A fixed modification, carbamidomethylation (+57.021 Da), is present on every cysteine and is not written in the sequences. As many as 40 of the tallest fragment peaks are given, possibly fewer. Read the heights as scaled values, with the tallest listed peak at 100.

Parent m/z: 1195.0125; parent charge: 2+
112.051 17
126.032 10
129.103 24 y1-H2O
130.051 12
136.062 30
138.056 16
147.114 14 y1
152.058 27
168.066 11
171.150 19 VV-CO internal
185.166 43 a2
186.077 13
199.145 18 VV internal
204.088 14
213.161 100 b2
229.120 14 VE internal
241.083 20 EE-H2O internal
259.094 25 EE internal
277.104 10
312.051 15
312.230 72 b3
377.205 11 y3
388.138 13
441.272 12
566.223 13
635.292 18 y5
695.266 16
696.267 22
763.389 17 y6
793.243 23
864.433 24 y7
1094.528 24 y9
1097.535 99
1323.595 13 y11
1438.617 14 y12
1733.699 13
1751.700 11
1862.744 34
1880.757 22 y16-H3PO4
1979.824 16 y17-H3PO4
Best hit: LVVVEES[Phospho]DDNDTETKEETEK - 99%
PTMs: phosphorylation on S7; Calculated mass: 2388.0105 Da; Bond coverage: 10 of 19; From protein: Zinc transporter 1 (A0A913XT18); Protein positions: 167-186; Species: Exaiptasia diaphana; Neutral mass: 2388.010 Da; Residues the ladder does not order: L1-V2, V4-D8, N10-D11, T12-E13, T18-E19

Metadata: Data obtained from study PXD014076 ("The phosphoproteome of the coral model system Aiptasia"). The sample was obtained from Exaiptasia diaphana. Recorded for this sample: material: whole anemones; extract: TiO2 phosphopeptide enrichment after high pH fractionation. The protein sample was treated with trypsin for digestion. The peak lists were processed by MaxQuant, which moves fragments of known charge to their 1+ m/z.